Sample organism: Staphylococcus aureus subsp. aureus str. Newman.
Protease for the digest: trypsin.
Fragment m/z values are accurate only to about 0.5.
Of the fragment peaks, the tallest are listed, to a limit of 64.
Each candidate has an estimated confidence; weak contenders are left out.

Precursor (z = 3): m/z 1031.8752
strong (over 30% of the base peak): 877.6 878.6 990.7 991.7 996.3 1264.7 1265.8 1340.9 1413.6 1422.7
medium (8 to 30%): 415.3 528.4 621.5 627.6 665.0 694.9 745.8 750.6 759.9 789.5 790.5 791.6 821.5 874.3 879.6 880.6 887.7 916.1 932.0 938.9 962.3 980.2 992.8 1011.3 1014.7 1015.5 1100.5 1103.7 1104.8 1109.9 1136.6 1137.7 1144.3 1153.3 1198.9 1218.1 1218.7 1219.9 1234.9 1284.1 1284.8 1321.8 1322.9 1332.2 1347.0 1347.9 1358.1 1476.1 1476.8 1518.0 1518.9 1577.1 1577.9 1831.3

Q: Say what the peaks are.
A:
- 415.3: y3
- 528.4: y4
- 790.5: y6
- 877.6: y7
- 990.7: y8
- 1103.7: y9
- 1218.7: y10
- 621.5: b5
- 1136.6: b9
- 1264.7: b10
- 1321.8: b11
- 1518.0: b13
- 938.9: b16^2
- 996.3: b17^2
- 1284.8: y22-H2O^2
- 750.6: b13-H2O^2 or b6
- 791.6: y6 M+1
- 878.6: y7 M+1
- 991.7: y8 M+1
- 1137.7: b9 M+1
- 1219.9: y10 M+1
- 1518.9: b13 M+1

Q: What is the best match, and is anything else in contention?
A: VR[Label:13C(6)15N(4)]ELLEEEQQGPVTEQDIISYVLYPK[Label:13C(6)15N(2)] (confidence 99%)

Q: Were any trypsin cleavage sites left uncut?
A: Zero missed sites.